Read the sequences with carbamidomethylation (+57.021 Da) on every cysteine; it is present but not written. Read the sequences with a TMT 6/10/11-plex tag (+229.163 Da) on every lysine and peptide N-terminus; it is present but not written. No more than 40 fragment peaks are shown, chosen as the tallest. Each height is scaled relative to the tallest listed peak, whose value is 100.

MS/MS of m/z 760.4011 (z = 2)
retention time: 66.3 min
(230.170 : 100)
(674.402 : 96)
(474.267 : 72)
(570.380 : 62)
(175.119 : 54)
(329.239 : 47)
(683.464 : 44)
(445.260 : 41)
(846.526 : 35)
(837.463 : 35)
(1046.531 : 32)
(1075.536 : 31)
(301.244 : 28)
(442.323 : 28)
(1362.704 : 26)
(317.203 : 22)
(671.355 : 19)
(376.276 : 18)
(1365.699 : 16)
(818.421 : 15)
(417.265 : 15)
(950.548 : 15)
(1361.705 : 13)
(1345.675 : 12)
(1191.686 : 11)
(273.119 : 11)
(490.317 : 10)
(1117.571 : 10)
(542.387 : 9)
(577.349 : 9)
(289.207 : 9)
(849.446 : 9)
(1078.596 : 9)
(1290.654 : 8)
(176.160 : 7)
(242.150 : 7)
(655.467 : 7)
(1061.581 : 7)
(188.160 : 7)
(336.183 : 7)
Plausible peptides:
1) SQPEFLDAIDR (99%)
Chemical formula: C64[13C]4H107N16[15N]O22
Monoisotopic mass: 1518.7881 Da
Precursor error: -0.3 ppm
Share of listed intensity explained: 45%
Protein: Cyclic AMP-dependent transcription factor ATF-6 beta (Atf6b, O35451)
Protein positions: 574-584
Species: Mus musculus
Order not fixed by the main ion series: P3-E4, L6-D7, I9-D10
Annotated peaks: y1 at 175.119, intact tag at 230.170, y2-NH3 at 273.119, a1 at 289.207, b1 at 317.203, a2 at 417.265, b2 at 445.260, y4 at 474.267, b4 at 671.355, b5 at 818.421, y7 at 849.446, b7 at 1046.531, y9 at 1075.536, b8 at 1117.571, b10 at 1345.675
Looks chimeric with: VLQLYPSNK/2 at m/z 760.47, with y1 at 376.276, b2 at 442.323, y2 at 490.317, b3 at 570.380, y3 at 577.349, y4 at 674.402, b4 at 683.464, y5 at 837.463, b5 at 846.526, y6 at 950.548, y8 at 1191.686

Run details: Species in the dataset: Homo sapiens and Mus musculus. Protease used: trypsin. Note that fragmentation was by HCD.